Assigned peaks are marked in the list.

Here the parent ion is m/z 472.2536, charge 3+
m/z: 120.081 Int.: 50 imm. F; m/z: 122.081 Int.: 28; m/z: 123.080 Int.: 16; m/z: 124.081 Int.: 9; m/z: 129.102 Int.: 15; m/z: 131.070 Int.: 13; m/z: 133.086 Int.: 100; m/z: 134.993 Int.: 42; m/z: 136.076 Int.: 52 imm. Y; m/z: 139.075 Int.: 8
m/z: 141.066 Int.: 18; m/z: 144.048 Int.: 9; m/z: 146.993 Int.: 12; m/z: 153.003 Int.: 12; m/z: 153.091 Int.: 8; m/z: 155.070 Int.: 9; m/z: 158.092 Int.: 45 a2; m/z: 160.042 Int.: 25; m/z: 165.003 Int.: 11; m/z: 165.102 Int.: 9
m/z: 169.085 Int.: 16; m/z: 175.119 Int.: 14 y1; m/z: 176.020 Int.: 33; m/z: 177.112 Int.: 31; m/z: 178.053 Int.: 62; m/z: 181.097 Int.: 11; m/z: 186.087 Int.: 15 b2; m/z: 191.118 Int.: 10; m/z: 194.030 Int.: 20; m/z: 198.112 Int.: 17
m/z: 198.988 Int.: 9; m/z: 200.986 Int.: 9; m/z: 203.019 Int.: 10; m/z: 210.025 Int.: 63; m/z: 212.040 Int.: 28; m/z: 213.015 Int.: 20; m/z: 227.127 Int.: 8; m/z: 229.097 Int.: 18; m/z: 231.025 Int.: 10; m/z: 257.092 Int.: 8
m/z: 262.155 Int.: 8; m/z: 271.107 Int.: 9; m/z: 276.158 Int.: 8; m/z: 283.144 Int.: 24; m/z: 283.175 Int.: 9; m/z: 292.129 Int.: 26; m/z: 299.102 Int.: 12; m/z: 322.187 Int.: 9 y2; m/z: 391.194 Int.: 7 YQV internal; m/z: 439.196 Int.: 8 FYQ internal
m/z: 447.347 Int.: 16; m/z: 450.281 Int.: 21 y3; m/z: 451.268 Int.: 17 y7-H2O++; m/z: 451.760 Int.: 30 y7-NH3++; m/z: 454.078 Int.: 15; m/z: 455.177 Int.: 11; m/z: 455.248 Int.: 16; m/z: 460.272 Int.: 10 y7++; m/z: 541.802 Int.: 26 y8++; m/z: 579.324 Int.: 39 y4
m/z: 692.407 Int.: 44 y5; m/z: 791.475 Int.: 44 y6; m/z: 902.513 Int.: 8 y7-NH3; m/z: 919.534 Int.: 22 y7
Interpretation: NAFYQVIEKFR [secure]
Modifications: none; Chemical formula: C67H99N17O17; Monoisotopic mass: 1413.7405 Da; Precursor error: -1.1 ppm; Matched intensity: 34%; Cleavages seen: 9 of 10; Taxon: Mus musculus; Residues whose order the peaks leave open: N1-A2

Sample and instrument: The biological source of the sample is Mus musculus. Sample conditions: material: testis lysate; treatment: immunoprecipitation with anti-SMG6. Proteolysis was carried out with trypsin. MS instrument: LTQ Orbitrap Elite | fragmentation: HCD.